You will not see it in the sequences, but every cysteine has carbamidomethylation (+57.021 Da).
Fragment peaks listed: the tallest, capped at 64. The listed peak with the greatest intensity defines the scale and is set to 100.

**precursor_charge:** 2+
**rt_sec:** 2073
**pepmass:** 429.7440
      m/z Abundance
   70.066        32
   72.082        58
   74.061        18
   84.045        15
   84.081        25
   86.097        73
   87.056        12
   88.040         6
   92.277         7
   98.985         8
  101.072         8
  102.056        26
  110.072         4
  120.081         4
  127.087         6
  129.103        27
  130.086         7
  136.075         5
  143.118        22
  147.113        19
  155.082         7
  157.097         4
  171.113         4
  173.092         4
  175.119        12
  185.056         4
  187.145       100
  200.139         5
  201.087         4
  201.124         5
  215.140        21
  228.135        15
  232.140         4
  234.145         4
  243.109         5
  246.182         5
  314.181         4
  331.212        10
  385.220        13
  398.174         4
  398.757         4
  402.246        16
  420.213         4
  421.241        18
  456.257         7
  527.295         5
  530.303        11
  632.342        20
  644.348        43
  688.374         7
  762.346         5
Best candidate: TLNQAVGR (secure, 99%)
PTMs: none
Precursor mass error: +1.8 ppm
Cleavages seen: 6 of 7
Protein: Isocitrate dehydrogenase (NADP(+)) (IDH1, B8BR03)
Position in protein: 560-567
Labelled peaks:
  72.082 imm(V)
  74.061 a1
  84.045 imm(Q-NH3)
  86.097 imm(L/I)
  87.056 imm(N)
  101.072 imm(Q)
  129.103 int(VG-CO)
  143.118 int(AV-CO)
  157.097 int(VG)
  171.113 int(AV)
  175.119 y1
  187.145 a2
  200.139 int(LN-CO)
  215.140 b2
  228.135 int(LN)
  232.140 y2
  243.109 int(NQ)
  314.181 y3-NH3
  331.212 y3
  385.220 y4-NH3
  402.246 y4
  530.303 y5
  644.348 y6

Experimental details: Recorded for this sample: organism: Thalassiosira pseudonana; strain: CCMP1335; material: whole cells; treatment: zinc added (no cobalt); time: log phase; medium: EDTA-buffered trace metal seawater medium. Protein digestion was performed with trypsin. Spectra were acquired on Q Exactive.